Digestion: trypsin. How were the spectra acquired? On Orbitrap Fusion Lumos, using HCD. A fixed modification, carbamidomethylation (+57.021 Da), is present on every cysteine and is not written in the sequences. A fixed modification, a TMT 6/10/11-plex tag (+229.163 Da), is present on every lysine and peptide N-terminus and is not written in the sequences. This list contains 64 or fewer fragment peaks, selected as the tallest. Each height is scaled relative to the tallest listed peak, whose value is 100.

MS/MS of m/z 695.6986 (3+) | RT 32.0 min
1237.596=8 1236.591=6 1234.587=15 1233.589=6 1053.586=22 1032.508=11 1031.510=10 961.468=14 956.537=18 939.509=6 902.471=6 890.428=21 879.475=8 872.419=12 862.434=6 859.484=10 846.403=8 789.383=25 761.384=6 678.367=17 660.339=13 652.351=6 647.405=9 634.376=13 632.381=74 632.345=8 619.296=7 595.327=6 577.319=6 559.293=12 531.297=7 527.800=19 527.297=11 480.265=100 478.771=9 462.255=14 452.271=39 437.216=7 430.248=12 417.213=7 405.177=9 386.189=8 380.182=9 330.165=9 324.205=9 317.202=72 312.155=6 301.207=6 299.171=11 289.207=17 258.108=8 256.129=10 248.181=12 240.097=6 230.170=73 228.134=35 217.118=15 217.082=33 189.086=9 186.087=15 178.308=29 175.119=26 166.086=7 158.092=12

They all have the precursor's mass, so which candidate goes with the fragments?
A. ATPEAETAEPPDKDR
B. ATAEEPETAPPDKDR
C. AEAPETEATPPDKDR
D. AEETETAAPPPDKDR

D (AEETETAAPPPDKDR). Per candidate, the matched b and y ions number 8 for A, 8 for B, 8 for C and 16 for D.

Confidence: confident
Fragment assignments: 175.119 is y1, 647.405 is y3, 324.205 is y3++, 859.484 is y5, 956.537 is y6, 478.771 is y6++, 1053.586 is y7, 527.297 is y7++, 301.207 is b1, 430.248 is b2, 559.293 is b3, 660.339 is b4, 789.383 is b5, 890.428 is b6, 961.468 is b7, 1032.508 is b8, 158.092 is y1-NH3, 939.509 is y6-NH3, 872.419 is b6-H2O, 531.297 is a3, 632.345 is a4, 761.384 is a5, 862.434 is a6, 879.475 is PPPDKD internal, 230.170 is tag ion